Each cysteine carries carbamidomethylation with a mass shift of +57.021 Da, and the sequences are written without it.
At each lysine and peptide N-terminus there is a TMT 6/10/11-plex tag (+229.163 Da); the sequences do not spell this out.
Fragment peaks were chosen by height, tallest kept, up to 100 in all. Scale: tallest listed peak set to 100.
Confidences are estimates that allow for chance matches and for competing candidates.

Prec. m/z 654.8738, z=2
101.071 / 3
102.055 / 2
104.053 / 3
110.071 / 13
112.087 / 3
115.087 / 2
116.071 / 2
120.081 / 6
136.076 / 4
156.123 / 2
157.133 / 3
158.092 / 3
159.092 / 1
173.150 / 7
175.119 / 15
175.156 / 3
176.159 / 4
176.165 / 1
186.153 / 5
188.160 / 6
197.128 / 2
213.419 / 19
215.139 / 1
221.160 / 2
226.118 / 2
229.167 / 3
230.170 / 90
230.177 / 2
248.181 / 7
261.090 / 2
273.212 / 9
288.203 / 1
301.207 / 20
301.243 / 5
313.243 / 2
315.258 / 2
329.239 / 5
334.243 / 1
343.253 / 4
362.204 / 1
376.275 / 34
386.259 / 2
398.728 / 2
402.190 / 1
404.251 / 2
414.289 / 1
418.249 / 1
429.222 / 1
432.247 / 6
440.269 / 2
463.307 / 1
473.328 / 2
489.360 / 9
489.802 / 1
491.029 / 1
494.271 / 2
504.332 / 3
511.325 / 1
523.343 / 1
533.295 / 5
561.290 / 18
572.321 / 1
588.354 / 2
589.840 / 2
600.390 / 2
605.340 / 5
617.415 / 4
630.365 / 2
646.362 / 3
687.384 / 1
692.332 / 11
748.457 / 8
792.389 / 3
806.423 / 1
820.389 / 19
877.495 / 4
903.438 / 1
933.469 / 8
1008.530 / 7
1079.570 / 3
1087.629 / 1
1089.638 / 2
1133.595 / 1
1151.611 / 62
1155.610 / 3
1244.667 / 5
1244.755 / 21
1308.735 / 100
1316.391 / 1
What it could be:
- AMEMQIK - 0.99
Mods: only the fixed ones; Chemical formula: C51[13C]8H103N11[15N]2O15S2; Calculated mass: 1307.7347 Da; Mass error: -1.3 ppm; Explained intensity: 56%; Source protein: Serine/threonine-protein kinase TAO3 (TAOK3, Q9H2K8); Measured neutral mass: 1307.733 Da
Marked peaks:
1308.74 → precursor
230.17 → cleaved tag
376.28 → y1
301.21 → b1
820.39 → b5
561.29 → b3
692.33 → b4
489.36 → y2
273.21 → a1
748.46 → y4
933.47 → b6
432.25 → b2
533.30 → a3
617.42 → y3
877.50 → y5
792.39 → a5
101.07 → immonium Q
646.36 → precursor-NH3(2+)
104.05 → immonium M
404.25 → a2
102.06 → immonium E
600.39 → y3-NH3

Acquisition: Taxonomy: Homo sapiens. Experimental condition: material: esophageal biopsy; multiplexed: Barrett's esophagus, paired adjacent normal and non-Barrett's control biopsies. Proteins were digested with trypsin. Instrument | Q Exactive HF-X. The peak lists were processed by MaxQuant, which moves fragments of known charge to their 1+ m/z.